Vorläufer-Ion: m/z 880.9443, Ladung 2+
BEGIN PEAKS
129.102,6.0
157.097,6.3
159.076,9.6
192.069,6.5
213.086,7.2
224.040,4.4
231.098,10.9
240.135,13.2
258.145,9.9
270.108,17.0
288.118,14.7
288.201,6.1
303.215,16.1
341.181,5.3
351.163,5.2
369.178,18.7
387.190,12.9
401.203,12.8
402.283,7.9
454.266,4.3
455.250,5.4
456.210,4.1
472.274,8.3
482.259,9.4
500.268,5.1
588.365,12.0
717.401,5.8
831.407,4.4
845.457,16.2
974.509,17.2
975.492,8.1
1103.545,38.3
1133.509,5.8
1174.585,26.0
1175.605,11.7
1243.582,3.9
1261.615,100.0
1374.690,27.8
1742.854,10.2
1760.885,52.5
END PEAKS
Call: VGTELSAEEQEWVRK
Estimated confidence: 0.99
Chemical formula: C76H121N21O27
Monoisotopic mass: 1759.8741 Da
Error: -0.0 ppm
Source protein: Glutamate--tRNA ligase (gltX, P22250)
Identified fragments: 1261.62 = y_10 | 1760.89 = prec | 1103.55 = y_8 | 1374.69 = y_11 | 1174.59 = y_9 | 369.18 = b_4-18 | 974.51 = y_7 | 270.11 = internal-GTE-18 | 845.46 = y_6 | 303.22 = y_2 | 288.12 = internal-GTE | 240.14 = b_3-18 | 387.19 = b_4 | 401.20 = internal-GTEL | 588.37 = y_4 | 231.10 = internal-TE | 258.15 = b_3 | 159.08 = internal-GT | 482.26 = b_5-18 | 472.27 = a_5 | 402.28 = y_3 | 213.09 = internal-TE-18 | 157.10 = b_2 | 129.10 = a_2 | 717.40 = y_5 | 500.27 = b_5 | 831.41 = y_14^2+ | 1243.58 = y_10-18

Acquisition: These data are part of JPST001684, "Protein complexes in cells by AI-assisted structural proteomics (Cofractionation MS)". The sample is from Bacillus subtilis subsp. subtilis str. 168. Sample details: strain: 168. Digest: trypsin. Instrument = Q Exactive.